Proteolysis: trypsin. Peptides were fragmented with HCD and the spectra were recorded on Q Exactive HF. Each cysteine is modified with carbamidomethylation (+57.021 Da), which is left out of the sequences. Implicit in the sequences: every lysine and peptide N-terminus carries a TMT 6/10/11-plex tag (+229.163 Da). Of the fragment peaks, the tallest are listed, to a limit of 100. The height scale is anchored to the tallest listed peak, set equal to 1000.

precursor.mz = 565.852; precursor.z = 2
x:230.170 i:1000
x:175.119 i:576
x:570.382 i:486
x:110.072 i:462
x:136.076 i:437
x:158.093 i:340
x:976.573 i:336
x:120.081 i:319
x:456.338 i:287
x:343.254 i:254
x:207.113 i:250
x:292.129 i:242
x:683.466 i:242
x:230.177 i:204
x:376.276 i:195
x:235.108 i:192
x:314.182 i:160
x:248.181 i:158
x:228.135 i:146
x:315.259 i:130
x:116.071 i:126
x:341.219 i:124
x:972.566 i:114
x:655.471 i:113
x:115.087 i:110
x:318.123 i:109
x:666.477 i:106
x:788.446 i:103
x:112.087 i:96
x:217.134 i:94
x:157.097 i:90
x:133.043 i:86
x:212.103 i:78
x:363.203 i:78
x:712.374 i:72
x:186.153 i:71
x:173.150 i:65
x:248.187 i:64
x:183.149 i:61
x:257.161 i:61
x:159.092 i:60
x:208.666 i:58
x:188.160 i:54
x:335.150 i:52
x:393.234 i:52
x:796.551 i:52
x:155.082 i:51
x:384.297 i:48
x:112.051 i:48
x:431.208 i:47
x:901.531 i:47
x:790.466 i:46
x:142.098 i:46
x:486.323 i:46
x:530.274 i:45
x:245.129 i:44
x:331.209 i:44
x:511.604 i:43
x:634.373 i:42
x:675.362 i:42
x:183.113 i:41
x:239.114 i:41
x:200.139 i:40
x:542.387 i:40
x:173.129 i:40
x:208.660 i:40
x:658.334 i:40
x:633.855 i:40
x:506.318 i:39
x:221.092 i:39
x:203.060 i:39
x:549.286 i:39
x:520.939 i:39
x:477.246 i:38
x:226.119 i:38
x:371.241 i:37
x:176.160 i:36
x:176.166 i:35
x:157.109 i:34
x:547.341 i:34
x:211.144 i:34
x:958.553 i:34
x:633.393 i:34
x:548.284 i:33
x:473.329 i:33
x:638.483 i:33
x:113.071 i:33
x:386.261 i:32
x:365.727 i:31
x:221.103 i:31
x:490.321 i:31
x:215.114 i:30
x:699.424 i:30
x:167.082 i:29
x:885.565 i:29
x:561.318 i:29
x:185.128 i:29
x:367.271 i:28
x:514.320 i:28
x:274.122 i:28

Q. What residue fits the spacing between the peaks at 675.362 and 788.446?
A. For a gap of 113.084, the match is leucine or isoleucine (L/I), with residue mass 113.084.

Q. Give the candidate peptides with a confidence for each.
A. LLNLLCR, 0.98

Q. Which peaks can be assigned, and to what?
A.
immonium R-NH3 112.09
immonium C(cam) 133.04
y1-H2O 157.11
y1-NH3 158.09
y1 175.12
cleaved tag 230.17
a1 315.26
y2-NH3 318.12
y2 335.15
int. LNL 341.22
b1 343.25
y3-NH3 431.21
b2 456.34
a3 542.39
y4 561.32
b3 570.38
a4 655.47
y5-NH3 658.33
y5 675.36
b4 683.47
y6 788.45
b5 796.55